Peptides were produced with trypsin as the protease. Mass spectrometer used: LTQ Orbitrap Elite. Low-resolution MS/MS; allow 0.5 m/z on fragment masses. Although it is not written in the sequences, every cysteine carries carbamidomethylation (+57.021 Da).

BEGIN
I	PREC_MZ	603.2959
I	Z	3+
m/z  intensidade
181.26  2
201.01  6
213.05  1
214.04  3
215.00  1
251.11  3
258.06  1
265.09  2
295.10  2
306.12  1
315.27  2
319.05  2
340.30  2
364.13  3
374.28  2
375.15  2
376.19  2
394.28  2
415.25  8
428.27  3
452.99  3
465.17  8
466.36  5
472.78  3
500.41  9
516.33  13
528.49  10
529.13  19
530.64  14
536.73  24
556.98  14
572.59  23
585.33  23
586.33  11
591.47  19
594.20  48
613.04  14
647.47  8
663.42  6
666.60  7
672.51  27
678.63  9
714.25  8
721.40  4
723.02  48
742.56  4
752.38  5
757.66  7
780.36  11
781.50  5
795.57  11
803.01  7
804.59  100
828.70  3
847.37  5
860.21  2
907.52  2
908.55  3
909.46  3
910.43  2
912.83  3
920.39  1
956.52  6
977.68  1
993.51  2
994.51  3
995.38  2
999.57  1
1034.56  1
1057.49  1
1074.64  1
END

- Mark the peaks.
  415.25	y3
516.33	y4
742.56	y6
999.57	y8
500.41	y8++
529.13	y9++
572.59	y10++
672.51	y12++
723.02	y13++
804.59	y14++
536.73	y14+++
201.01	b2
364.13	b3
465.17	b4
594.20	b5
752.38	b7
795.57	y14-H2O++

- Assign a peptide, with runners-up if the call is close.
  AEYTEASGPCILTPHR(+6.02) (0.99)

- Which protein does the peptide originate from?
  2-aminoethanethiol dioxygenase (ADO, Q96SZ5), residues 174 to 189.